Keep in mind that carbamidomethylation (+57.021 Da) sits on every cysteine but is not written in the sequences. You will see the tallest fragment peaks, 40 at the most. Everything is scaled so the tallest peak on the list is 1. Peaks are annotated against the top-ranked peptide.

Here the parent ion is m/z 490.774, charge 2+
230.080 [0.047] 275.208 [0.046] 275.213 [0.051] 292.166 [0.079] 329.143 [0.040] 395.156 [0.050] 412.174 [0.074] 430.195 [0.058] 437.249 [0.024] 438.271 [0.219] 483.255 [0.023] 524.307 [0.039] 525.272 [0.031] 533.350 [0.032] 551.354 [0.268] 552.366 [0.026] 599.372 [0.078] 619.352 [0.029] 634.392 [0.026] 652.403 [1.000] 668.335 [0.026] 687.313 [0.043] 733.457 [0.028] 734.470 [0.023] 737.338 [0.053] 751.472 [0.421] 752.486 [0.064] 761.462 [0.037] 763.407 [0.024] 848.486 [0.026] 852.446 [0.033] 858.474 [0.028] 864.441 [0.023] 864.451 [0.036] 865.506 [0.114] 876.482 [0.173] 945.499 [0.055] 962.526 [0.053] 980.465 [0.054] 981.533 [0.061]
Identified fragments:
275.208	y_2
438.271	y_3
551.354	y_4
652.403	y_5
751.472	y_6
865.506	y_7
230.080	b_2
329.143	b_3
430.195	b_4
634.392	y_5-18
733.457	y_6-18
848.486	y_7-17
525.272	b_5-18
292.166	internal-YK
Rank 1: DNVTIYKK
ID confidence: very strong, 99%
Mods: none | Share of listed intensity explained: 66% | Bonds covered: 6 of 7 | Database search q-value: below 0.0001 | Order not shown by the fragments: none

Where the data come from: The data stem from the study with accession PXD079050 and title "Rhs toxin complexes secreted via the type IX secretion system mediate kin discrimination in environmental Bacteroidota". Species: Chryseobacterium nematophagum. Conditions of this sample: material: culture supernatant (secreted proteins); time: overnight culture; extract: TCA precipitation. Proteolytic enzyme: trypsin. The instrument in this experiment was timsTOF HT.